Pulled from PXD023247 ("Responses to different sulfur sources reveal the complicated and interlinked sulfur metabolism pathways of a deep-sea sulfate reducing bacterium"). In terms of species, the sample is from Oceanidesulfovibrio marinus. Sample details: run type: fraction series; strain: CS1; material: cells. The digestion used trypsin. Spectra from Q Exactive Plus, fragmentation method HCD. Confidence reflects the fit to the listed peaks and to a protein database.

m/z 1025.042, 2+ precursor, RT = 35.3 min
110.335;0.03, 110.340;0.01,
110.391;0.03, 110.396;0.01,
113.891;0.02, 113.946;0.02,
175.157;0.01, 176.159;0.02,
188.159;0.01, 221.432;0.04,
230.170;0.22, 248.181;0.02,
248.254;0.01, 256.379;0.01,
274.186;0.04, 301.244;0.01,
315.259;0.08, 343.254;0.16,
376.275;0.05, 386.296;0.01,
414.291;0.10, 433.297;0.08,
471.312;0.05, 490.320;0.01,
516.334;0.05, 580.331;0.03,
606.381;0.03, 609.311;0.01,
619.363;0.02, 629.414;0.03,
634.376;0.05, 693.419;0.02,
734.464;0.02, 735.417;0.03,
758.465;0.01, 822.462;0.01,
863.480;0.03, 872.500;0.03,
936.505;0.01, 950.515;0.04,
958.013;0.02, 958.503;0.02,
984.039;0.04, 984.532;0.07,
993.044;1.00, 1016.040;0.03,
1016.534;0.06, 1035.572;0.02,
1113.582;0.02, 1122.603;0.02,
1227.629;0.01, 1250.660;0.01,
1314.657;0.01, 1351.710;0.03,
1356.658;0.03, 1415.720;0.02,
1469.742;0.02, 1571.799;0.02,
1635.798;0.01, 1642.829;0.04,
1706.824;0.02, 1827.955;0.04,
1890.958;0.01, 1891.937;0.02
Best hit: [+229.1629]-IAGYTQSYNELM[+15.9949]GK[+229.1629], 99%
Modifications: a TMT 6/10/11-plex tag on the N-terminus, oxidation on M12 and a TMT 6/10/11-plex tag on K14; Chemical formula: C85[13C]8H147N19[15N]2O28S; Intensity explained: 81%; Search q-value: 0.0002; From protein: HU family DNA-binding protein (DQK91_09315, A0A6P1ZGJ5); Taxon: Oceanidesulfovibrio marinus
Annotated peaks: parent-CH4SO++ = 993.044; cleaved tag = 230.170; b1 = 343.254; b2 = 414.291; a1 = 315.259; y2 = 433.297; parent-NH3++ = 1016.534; b4 = 634.376; y1 = 376.275; b3 = 471.312; y3-CH4SO = 516.334; y13-CH4SO = 1642.829; b7 = 950.515; parent-H2O++ = 1016.040; b5 = 735.417; b6 = 863.480; a4 = 606.381; b10 = 1356.658; y3 = 580.331; y4-CH4SO = 629.414; y6-CH4SO = 872.500; y10-CH4SO = 1351.710; y13 = 1706.824; b11 = 1469.742; y8-CH4SO = 1122.603; y12-CH4SO = 1571.799; y7-CH4SO = 1035.572; b8 = 1113.582; y10 = 1415.720; y4 = 693.419; y6 = 936.505; b9 = 1227.629; y12 = 1635.798; y9-CH4SO = 1250.660; y9 = 1314.657; y5 = 822.462; a2 = 386.296; y5-CH4SO = 758.465